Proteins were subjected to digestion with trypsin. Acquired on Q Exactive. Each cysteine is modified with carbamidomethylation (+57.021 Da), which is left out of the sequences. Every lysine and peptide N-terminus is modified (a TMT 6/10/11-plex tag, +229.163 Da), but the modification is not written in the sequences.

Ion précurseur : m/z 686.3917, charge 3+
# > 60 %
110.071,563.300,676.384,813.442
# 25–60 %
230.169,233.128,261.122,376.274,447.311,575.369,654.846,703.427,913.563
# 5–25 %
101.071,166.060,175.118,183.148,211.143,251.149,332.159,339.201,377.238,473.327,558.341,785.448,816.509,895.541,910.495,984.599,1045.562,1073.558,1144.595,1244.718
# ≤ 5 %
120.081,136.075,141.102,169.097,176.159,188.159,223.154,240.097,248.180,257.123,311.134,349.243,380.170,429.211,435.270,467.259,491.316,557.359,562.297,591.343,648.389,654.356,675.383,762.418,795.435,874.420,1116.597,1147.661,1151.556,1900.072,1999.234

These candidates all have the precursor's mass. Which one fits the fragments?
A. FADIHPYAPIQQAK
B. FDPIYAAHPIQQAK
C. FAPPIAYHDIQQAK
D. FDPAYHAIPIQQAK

Answer A: FADIHPYAPIQQAK. Matched b and y ions stand at 16 for A, 8 for B, 6 for C and 8 for D.

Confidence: high, 99%
Fragment ions: 110.071 imm H, 563.300 b3, 813.442 b5, 676.384 b4, 913.563 y6, 230.169 intact tag, 233.128 int(PY-CO), 447.311 y2, 376.274 y1, 261.122 int(PY), 703.427 y4, 575.369 y3, 1045.562 a7, 785.448 a5, 183.148 int(PI-CO), 332.159 int(PYA), 1073.558 b7, 984.599 y7, 1144.595 b8, 910.495 b6, 251.149 int(IH), 816.509 y5, 339.201 int(PIQ), 211.143 int(PI), 1244.718 y9, 558.341 y3-NH3, 101.071 imm Q, 377.238 b1, 120.081 imm F, 169.097 int(AP), 136.075 imm Y, 648.389 a4, 467.259 int(PIQQ), 795.435 b5-H2O, 1147.661 y8, 1116.597 a8, 429.211 int(PYAP), 141.102 int(AP-CO), 349.243 a1, 557.359 y3-H2O, 257.123 int(QQ), 223.154 int(IH-CO)